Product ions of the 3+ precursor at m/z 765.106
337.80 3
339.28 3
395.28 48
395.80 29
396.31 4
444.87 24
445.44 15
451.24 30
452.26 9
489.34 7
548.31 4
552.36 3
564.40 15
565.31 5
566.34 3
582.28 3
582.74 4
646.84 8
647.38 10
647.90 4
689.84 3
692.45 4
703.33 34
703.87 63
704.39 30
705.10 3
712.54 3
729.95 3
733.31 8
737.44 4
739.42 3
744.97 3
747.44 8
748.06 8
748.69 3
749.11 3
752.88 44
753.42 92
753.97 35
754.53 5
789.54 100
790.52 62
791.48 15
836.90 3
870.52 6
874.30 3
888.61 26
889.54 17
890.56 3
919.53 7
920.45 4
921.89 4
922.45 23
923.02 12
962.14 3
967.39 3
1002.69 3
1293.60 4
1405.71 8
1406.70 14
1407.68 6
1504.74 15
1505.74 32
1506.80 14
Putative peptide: (+304.21)-ALPFWNEEIVPQIK(+304.21) picked at isotope +1
Posterior probability: 90%
Close rivals: (+304.21)-LRESERVTVETHTK(+304.21) (prob. 5%)
The evidence is split between these peptides.
Modifications: a TMTpro tag on the N-terminus and a TMTpro tag on K14
Formula: C97[13C]14H172N20[15N]4O27
Calculated monoisotopic mass: 2291.3175 Da
Intensity explained: 46%
Precursor neutral mass: 2292.296 Da (M+1 peak)
Assigned peaks under the best match: 395.28 y4++, 444.87 y5++, 451.24 y1, 452.26 y1 M+1, 489.34 b2, 564.40 y2, 565.31 y2 M+1, 692.45 y3, 703.33 b9++, 733.31 b4, 752.88 b10++, 789.54 y4, 790.52 y4 M+1, 870.52 y5-H2O, 888.61 y5, 889.54 y5 M+1, 919.53 b5, 920.45 b5 M+1

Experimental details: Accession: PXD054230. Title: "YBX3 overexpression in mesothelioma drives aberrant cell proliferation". In terms of species, the sample is from Homo sapiens. The digest was prepared with trypsin. Mass spectrometer: Orbitrap Fusion Lumos. Fragmentation method: CID. MS2 resolution: low (0.5 m/z tolerance).